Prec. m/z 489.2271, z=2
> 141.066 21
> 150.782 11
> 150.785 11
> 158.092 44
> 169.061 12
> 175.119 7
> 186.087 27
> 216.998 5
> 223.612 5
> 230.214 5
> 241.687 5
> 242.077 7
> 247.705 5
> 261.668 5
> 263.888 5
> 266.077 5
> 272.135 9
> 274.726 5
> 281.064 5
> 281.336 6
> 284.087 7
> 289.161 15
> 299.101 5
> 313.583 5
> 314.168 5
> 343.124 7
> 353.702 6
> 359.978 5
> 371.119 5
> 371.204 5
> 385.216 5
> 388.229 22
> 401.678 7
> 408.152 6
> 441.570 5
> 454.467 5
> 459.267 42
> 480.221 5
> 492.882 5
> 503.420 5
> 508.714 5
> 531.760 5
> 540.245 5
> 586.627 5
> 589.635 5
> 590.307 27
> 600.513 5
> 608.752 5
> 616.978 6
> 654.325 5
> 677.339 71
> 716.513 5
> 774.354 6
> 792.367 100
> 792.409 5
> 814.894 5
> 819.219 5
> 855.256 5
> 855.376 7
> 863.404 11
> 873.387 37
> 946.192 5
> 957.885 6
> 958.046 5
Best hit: NADSMAVNR
How sure: 0.99
PTMs: none; Molecular formula: C37H64N14O15S; Theoretical neutral mass: 976.4396 Da; Matched intensity: 58%; Backbone bonds with an ion: 8 of 8; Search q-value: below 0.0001; Protein's organism: Chlamydomonas reinhardtii
Identified fragments: 175.119 -> y(1) +R; 289.161 -> y(2) +N; 388.229 -> y(3) +V; 459.267 -> y(4) +A; 590.307 -> y(5) +M; 677.339 -> y(6) +S; 792.367 -> y(7) +D; 863.404 -> y(8) +A; 186.087 -> b(2) +NA; 272.135 -> y(2)-NH3; 371.204 -> y(3)-NH3; 774.354 -> y(7)-H2O; 169.061 -> b(2)-NH3; 284.087 -> b(3)-NH3; 371.119 -> b(4)-NH3; 158.092 -> a(2); 480.221 -> precursor-H2O++

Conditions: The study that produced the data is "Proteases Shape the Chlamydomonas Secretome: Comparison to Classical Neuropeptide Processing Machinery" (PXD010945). Material from Chlamydomonas reinhardtii was analysed. Conditions of this sample: material: soluble secretome of mating gametes; extract: SDS-PAGE gel slice, tryptic digest. Digested with trypsin. Instrument: Orbitrap Fusion.